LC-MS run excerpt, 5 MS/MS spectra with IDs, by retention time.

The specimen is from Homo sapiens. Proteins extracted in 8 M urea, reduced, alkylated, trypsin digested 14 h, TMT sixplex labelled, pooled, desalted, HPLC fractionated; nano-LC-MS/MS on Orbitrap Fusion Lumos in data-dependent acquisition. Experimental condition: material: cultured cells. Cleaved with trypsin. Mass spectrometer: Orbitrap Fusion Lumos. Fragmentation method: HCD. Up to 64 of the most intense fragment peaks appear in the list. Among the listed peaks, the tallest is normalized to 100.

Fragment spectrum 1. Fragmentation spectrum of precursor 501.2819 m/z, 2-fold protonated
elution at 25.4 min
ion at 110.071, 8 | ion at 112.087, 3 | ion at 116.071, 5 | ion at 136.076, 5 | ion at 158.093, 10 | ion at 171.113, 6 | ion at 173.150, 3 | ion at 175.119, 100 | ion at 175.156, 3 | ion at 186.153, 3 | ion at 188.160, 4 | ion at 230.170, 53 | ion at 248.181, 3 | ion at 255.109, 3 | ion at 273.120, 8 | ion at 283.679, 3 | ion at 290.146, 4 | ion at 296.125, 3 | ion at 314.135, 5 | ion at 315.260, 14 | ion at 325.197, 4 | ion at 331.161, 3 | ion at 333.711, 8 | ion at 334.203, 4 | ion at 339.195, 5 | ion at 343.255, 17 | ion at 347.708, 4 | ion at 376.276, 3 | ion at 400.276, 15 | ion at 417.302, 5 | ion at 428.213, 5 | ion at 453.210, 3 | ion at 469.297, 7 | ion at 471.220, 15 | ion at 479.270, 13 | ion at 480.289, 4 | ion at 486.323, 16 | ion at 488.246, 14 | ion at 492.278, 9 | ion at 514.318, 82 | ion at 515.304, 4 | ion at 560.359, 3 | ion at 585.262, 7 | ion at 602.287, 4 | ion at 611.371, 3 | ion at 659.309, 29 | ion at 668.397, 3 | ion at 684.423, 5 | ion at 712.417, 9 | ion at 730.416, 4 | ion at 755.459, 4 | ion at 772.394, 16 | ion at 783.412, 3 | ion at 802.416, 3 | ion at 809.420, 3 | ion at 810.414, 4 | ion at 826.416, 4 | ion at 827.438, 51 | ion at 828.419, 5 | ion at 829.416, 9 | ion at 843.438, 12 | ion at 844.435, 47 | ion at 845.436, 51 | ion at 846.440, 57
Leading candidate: (+229.16)-LGNPTDR - 0.99
Cleavages seen: 6 of 6
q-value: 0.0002
Source protein: Vesicle-associated membrane protein-associated protein B/C (VAPB, O95292)
Protein positions: 32-38
Peak assignments:
ion at 110.071, 8 [unassigned] | ion at 112.087, 3 [imm. R-NH3] | ion at 116.071, 5 [unassigned] | ion at 136.076, 5 [unassigned] | ion at 158.093, 10 [y1-NH3] | ion at 171.113, 6 [unassigned] | ion at 173.150, 3 [unassigned] | ion at 175.119, 100 [y1] | ion at 175.156, 3 [unassigned] | ion at 186.153, 3 [unassigned] | ion at 188.160, 4 [unassigned] | ion at 230.170, 53 [whole tag] | ion at 248.181, 3 [unassigned] | ion at 255.109, 3 [unassigned] | ion at 273.120, 8 [y2-NH3] | ion at 283.679, 3 [unassigned] | ion at 290.146, 4 [y2] | ion at 296.125, 3 [int. PTD-H2O] | ion at 314.135, 5 [int. PTD] | ion at 315.260, 14 [a1] | ion at 325.197, 4 [unassigned] | ion at 331.161, 3 [unassigned] | ion at 333.711, 8 [unassigned] | ion at 334.203, 4 [unassigned] | ion at 339.195, 5 [unassigned] | ion at 343.255, 17 [b1] | ion at 347.708, 4 [unassigned] | ion at 376.276, 3 [unassigned] | ion at 400.276, 15 [b2] | ion at 417.302, 5 [unassigned] | ion at 428.213, 5 [unassigned] | ion at 453.210, 3 [unassigned] | ion at 469.297, 7 [unassigned] | ion at 471.220, 15 [y4-NH3] | ion at 479.270, 13 [unassigned] | ion at 480.289, 4 [unassigned] | ion at 486.323, 16 [a3] | ion at 488.246, 14 [y4] | ion at 492.278, 9 [precursor-H2O^2+] | ion at 514.318, 82 [b3] | ion at 515.304, 4 [unassigned] | ion at 560.359, 3 [unassigned] | ion at 585.262, 7 [y5-NH3] | ion at 602.287, 4 [y5] | ion at 611.371, 3 [b4] | ion at 659.309, 29 [y6] | ion at 668.397, 3 [unassigned] | ion at 684.423, 5 [a5] | ion at 712.417, 9 [b5] | ion at 730.416, 4 [unassigned] | ion at 755.459, 4 [unassigned] | ion at 772.394, 16 [unassigned] | ion at 783.412, 3 [unassigned] | ion at 802.416, 3 [unassigned] | ion at 809.420, 3 [unassigned] | ion at 810.414, 4 [b6-NH3] | ion at 826.416, 4 [unassigned] | ion at 827.438, 51 [b6] | ion at 828.419, 5 [unassigned] | ion at 829.416, 9 [unassigned] | ion at 843.438, 12 [unassigned] | ion at 844.435, 47 [unassigned] | ion at 845.436, 51 [unassigned] | ion at 846.440, 57 [unassigned]

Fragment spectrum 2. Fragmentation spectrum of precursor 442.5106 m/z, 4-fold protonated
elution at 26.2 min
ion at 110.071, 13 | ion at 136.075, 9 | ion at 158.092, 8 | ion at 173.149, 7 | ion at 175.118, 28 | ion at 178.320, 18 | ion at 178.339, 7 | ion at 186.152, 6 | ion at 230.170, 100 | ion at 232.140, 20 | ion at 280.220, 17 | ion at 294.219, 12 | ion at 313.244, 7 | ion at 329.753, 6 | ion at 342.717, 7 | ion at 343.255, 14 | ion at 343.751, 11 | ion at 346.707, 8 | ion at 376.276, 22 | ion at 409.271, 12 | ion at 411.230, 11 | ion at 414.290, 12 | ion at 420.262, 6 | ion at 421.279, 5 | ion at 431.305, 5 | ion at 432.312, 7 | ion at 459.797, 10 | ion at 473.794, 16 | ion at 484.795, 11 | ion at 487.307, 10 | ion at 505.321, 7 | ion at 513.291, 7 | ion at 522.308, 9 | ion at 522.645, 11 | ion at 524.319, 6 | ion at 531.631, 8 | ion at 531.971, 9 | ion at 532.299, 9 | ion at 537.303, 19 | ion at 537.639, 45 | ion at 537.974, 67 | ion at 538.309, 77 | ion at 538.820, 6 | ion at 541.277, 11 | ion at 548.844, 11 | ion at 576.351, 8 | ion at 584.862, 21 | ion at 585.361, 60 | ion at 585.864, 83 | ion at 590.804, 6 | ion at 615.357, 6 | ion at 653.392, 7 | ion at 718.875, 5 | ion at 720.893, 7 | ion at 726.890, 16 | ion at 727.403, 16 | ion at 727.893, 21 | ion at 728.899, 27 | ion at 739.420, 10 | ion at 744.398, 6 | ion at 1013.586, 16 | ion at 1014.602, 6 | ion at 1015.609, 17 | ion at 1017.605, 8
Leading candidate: (+229.16)-K(+229.16)VMEEC(+57.02)K(+229.16)R - 0.99
Cleavages seen: 6 of 7
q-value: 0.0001
Source protein: Vesicle-associated membrane protein-associated protein B/C (VAPB, O95292)
Protein positions: 168-175
Peak assignments:
ion at 110.071, 13 [unassigned] | ion at 136.075, 9 [unassigned] | ion at 158.092, 8 [y1-NH3] | ion at 173.149, 7 [unassigned] | ion at 175.118, 28 [y1] | ion at 178.320, 18 [unassigned] | ion at 178.339, 7 [unassigned] | ion at 186.152, 6 [unassigned] | ion at 230.170, 100 [whole tag] | ion at 232.140, 20 [unassigned] | ion at 280.220, 17 [unassigned] | ion at 294.219, 12 [b1^2+] | ion at 313.244, 7 [unassigned] | ion at 329.753, 6 [unassigned] | ion at 342.717, 7 [unassigned] | ion at 343.255, 14 [unassigned] | ion at 343.751, 11 [b2^2+] | ion at 346.707, 8 [y3^2+] | ion at 376.276, 22 [unassigned] | ion at 409.271, 12 [b3^2+] | ion at 411.230, 11 [y4^2+] | ion at 414.290, 12 [unassigned] | ion at 420.262, 6 [unassigned] | ion at 421.279, 5 [unassigned] | ion at 431.305, 5 [unassigned] | ion at 432.312, 7 [unassigned] | ion at 459.797, 10 [unassigned] | ion at 473.794, 16 [b4^2+] | ion at 484.795, 11 [unassigned] | ion at 487.307, 10 [unassigned] | ion at 505.321, 7 [unassigned] | ion at 513.291, 7 [unassigned] | ion at 522.308, 9 [unassigned] | ion at 522.645, 11 [unassigned] | ion at 524.319, 6 [unassigned] | ion at 531.631, 8 [unassigned] | ion at 531.971, 9 [unassigned] | ion at 532.299, 9 [unassigned] | ion at 537.303, 19 [unassigned] | ion at 537.639, 45 [unassigned] | ion at 537.974, 67 [unassigned] | ion at 538.309, 77 [b5^2+] | ion at 538.820, 6 [unassigned] | ion at 541.277, 11 [y6^2+] | ion at 548.844, 11 [unassigned] | ion at 576.351, 8 [unassigned] | ion at 584.862, 21 [unassigned] | ion at 585.361, 60 [unassigned] | ion at 585.864, 83 [unassigned] | ion at 590.804, 6 [y7^2+] | ion at 615.357, 6 [unassigned] | ion at 653.392, 7 [unassigned] | ion at 718.875, 5 [unassigned] | ion at 720.893, 7 [unassigned] | ion at 726.890, 16 [unassigned] | ion at 727.403, 16 [unassigned] | ion at 727.893, 21 [unassigned] | ion at 728.899, 27 [unassigned] | ion at 739.420, 10 [unassigned] | ion at 744.398, 6 [unassigned] | ion at 1013.586, 16 [unassigned] | ion at 1014.602, 6 [unassigned] | ion at 1015.609, 17 [unassigned] | ion at 1017.605, 8 [unassigned]

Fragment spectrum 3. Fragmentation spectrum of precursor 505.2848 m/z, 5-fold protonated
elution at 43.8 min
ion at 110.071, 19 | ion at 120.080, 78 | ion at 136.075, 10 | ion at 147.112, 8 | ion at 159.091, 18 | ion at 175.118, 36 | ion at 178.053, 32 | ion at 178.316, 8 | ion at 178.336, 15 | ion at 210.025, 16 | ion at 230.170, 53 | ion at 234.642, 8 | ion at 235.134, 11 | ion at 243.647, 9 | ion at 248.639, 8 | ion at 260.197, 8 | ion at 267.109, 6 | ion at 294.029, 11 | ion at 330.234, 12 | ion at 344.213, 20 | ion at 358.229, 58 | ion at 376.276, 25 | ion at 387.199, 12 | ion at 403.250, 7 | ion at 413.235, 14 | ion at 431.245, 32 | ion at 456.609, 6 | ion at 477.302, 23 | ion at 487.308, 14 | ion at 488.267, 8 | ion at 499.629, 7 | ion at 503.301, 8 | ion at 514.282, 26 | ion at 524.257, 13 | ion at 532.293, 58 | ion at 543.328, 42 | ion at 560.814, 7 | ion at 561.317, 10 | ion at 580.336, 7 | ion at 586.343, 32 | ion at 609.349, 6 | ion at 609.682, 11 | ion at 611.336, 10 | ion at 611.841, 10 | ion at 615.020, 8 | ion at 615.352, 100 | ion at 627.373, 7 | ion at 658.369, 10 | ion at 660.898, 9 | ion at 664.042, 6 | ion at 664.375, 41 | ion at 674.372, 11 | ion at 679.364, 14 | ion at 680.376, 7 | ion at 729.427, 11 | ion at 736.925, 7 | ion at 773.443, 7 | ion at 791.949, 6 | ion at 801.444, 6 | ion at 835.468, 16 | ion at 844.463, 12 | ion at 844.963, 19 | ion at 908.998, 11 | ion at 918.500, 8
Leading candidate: (+229.16)-NSTFSEIFK(+229.16)K(+229.16)EHPDR - 0.99
Cleavages seen: 10 of 14
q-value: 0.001
Source protein: Transketolase (TKT, P29401)
Protein positions: 344-358
Peak assignments:
ion at 110.071, 19 [imm. H] | ion at 120.080, 78 [imm. F] | ion at 136.075, 10 [unassigned] | ion at 147.112, 8 [unassigned] | ion at 159.091, 18 [unassigned] | ion at 175.118, 36 [y1] | ion at 178.053, 32 [unassigned] | ion at 178.316, 8 [unassigned] | ion at 178.336, 15 [unassigned] | ion at 210.025, 16 [unassigned] | ion at 230.170, 53 [whole tag] | ion at 234.642, 8 [unassigned] | ion at 235.134, 11 [unassigned] | ion at 243.647, 9 [unassigned] | ion at 248.639, 8 [unassigned] | ion at 260.197, 8 [unassigned] | ion at 267.109, 6 [int. EH] | ion at 294.029, 11 [unassigned] | ion at 330.234, 12 [unassigned] | ion at 344.213, 20 [b1] | ion at 358.229, 58 [unassigned] | ion at 376.276, 25 [unassigned] | ion at 387.199, 12 [y3] | ion at 403.250, 7 [a2] | ion at 413.235, 14 [b2-H2O] | ion at 431.245, 32 [b2] | ion at 456.609, 6 [y7^3+] | ion at 477.302, 23 [unassigned] | ion at 487.308, 14 [int. K(+229.16)E] | ion at 488.267, 8 [unassigned] | ion at 499.629, 7 [unassigned] | ion at 503.301, 8 [unassigned] | ion at 514.282, 26 [b3-H2O] | ion at 524.257, 13 [y4] | ion at 532.293, 58 [b3] | ion at 543.328, 42 [y9^3+] | ion at 560.814, 7 [unassigned] | ion at 561.317, 10 [unassigned] | ion at 580.336, 7 [unassigned] | ion at 586.343, 32 [y10^3+] | ion at 609.349, 6 [unassigned] | ion at 609.682, 11 [unassigned] | ion at 611.336, 10 [unassigned] | ion at 611.841, 10 [unassigned] | ion at 615.020, 8 [unassigned] | ion at 615.352, 100 [y11^3+] | ion at 627.373, 7 [unassigned] | ion at 658.369, 10 [unassigned] | ion at 660.898, 9 [unassigned] | ion at 664.042, 6 [unassigned] | ion at 664.375, 41 [y12^3+] | ion at 674.372, 11 [unassigned] | ion at 679.364, 14 [b4] | ion at 680.376, 7 [unassigned] | ion at 729.427, 11 [unassigned] | ion at 736.925, 7 [unassigned] | ion at 773.443, 7 [unassigned] | ion at 791.949, 6 [unassigned] | ion at 801.444, 6 [unassigned] | ion at 835.468, 16 [unassigned] | ion at 844.463, 12 [unassigned] | ion at 844.963, 19 [unassigned] | ion at 908.998, 11 [unassigned] | ion at 918.500, 8 [unassigned]

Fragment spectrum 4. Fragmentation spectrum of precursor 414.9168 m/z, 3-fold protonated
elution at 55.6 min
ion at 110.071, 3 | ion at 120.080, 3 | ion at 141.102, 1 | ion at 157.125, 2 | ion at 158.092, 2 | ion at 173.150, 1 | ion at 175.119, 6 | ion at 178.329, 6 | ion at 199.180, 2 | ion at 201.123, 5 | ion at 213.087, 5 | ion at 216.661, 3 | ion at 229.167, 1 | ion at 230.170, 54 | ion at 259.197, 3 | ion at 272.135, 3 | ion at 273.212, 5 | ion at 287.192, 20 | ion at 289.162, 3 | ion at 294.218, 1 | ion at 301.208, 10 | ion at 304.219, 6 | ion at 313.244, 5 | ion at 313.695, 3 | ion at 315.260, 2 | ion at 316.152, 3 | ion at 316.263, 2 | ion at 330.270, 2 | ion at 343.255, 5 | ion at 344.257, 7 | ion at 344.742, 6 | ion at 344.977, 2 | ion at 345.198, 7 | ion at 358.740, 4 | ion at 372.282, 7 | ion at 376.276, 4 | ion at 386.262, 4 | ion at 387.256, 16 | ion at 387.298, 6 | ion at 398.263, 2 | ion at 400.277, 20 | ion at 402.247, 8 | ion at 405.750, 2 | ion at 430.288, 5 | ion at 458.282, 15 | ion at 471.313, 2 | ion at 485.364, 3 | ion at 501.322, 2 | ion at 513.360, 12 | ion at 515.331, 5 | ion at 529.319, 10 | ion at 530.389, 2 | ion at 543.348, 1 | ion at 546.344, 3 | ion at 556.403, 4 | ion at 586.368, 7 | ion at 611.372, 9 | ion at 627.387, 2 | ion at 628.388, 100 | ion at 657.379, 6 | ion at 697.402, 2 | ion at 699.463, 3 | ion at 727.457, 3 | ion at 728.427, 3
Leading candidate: (+229.16)-DLAQALINR - 0.99
Cleavages seen: 8 of 8
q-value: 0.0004
Source protein: 28S rRNA (cytosine(4447)-C(5))-methyltransferase (NOP2, P46087)
Protein positions: 323-331
Peak assignments:
ion at 110.071, 3 [unassigned] | ion at 120.080, 3 [unassigned] | ion at 141.102, 1 [unassigned] | ion at 157.125, 2 [unassigned] | ion at 158.092, 2 [y1-NH3] | ion at 173.150, 1 [unassigned] | ion at 175.119, 6 [y1] | ion at 178.329, 6 [unassigned] | ion at 199.180, 2 [unassigned] | ion at 201.123, 5 [unassigned] | ion at 213.087, 5 [unassigned] | ion at 216.661, 3 [unassigned] | ion at 229.167, 1 [unassigned] | ion at 230.170, 54 [whole tag] | ion at 259.197, 3 [unassigned] | ion at 272.135, 3 [y2-NH3] | ion at 273.212, 5 [unassigned] | ion at 287.192, 20 [unassigned] | ion at 289.162, 3 [y2] | ion at 294.218, 1 [unassigned] | ion at 301.208, 10 [unassigned] | ion at 304.219, 6 [unassigned] | ion at 313.244, 5 [unassigned] | ion at 313.695, 3 [unassigned] | ion at 315.260, 2 [unassigned] | ion at 316.152, 3 [unassigned] | ion at 316.263, 2 [unassigned] | ion at 330.270, 2 [unassigned] | ion at 343.255, 5 [unassigned] | ion at 344.257, 7 [unassigned] | ion at 344.742, 6 [unassigned] | ion at 344.977, 2 [unassigned] | ion at 345.198, 7 [b1] | ion at 358.740, 4 [unassigned] | ion at 372.282, 7 [unassigned] | ion at 376.276, 4 [unassigned] | ion at 386.262, 4 [unassigned] | ion at 387.256, 16 [unassigned] | ion at 387.298, 6 [unassigned] | ion at 398.263, 2 [unassigned] | ion at 400.277, 20 [unassigned] | ion at 402.247, 8 [y3] | ion at 405.750, 2 [unassigned] | ion at 430.288, 5 [a2] | ion at 458.282, 15 [b2] | ion at 471.313, 2 [unassigned] | ion at 485.364, 3 [unassigned] | ion at 501.322, 2 [a3] | ion at 513.360, 12 [unassigned] | ion at 515.331, 5 [y4] | ion at 529.319, 10 [b3] | ion at 530.389, 2 [unassigned] | ion at 543.348, 1 [unassigned] | ion at 546.344, 3 [unassigned] | ion at 556.403, 4 [unassigned] | ion at 586.368, 7 [y5] | ion at 611.372, 9 [unassigned] | ion at 627.387, 2 [unassigned] | ion at 628.388, 100 [unassigned] | ion at 657.379, 6 [b4] | ion at 697.402, 2 [y6-NH3] | ion at 699.463, 3 [unassigned] | ion at 727.457, 3 [unassigned] | ion at 728.427, 3 [unassigned]

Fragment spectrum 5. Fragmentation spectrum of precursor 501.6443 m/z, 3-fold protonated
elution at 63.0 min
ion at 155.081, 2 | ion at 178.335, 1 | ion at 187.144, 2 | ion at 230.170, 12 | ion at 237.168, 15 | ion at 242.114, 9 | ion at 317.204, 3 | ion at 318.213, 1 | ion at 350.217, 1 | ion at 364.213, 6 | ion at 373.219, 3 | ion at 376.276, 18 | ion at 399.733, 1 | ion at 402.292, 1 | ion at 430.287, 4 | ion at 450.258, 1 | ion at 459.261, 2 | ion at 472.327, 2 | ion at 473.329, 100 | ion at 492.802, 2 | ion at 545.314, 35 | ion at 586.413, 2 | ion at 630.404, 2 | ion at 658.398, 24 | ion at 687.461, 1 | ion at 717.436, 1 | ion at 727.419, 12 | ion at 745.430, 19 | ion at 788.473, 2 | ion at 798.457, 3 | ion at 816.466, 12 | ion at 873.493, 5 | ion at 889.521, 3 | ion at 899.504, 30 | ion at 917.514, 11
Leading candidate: (+229.16)-SIDISATIPK(+229.16) - 0.99
Cleavages seen: 9 of 9
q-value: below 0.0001
Source protein: Condensin complex subunit 2 (NCAPH, Q15003)
Protein positions: 92-101
Peak assignments:
ion at 155.081, 2 [unassigned] | ion at 178.335, 1 [unassigned] | ion at 187.144, 2 [unassigned] | ion at 230.170, 12 [whole tag] | ion at 237.168, 15 [y2^2+] | ion at 242.114, 9 [unassigned] | ion at 317.204, 3 [b1] | ion at 318.213, 1 [unassigned] | ion at 350.217, 1 [unassigned] | ion at 364.213, 6 [unassigned] | ion at 373.219, 3 [unassigned] | ion at 376.276, 18 [y1] | ion at 399.733, 1 [unassigned] | ion at 402.292, 1 [a2] | ion at 430.287, 4 [b2] | ion at 450.258, 1 [unassigned] | ion at 459.261, 2 [unassigned] | ion at 472.327, 2 [unassigned] | ion at 473.329, 100 [y2] | ion at 492.802, 2 [unassigned] | ion at 545.314, 35 [b3] | ion at 586.413, 2 [y3] | ion at 630.404, 2 [a4] | ion at 658.398, 24 [b4] | ion at 687.461, 1 [y4] | ion at 717.436, 1 [a5] | ion at 727.419, 12 [b5-H2O] | ion at 745.430, 19 [b5] | ion at 788.473, 2 [a6] | ion at 798.457, 3 [b6-H2O] | ion at 816.466, 12 [b6] | ion at 873.493, 5 [unassigned] | ion at 889.521, 3 [a7] | ion at 899.504, 30 [b7-H2O] | ion at 917.514, 11 [b7]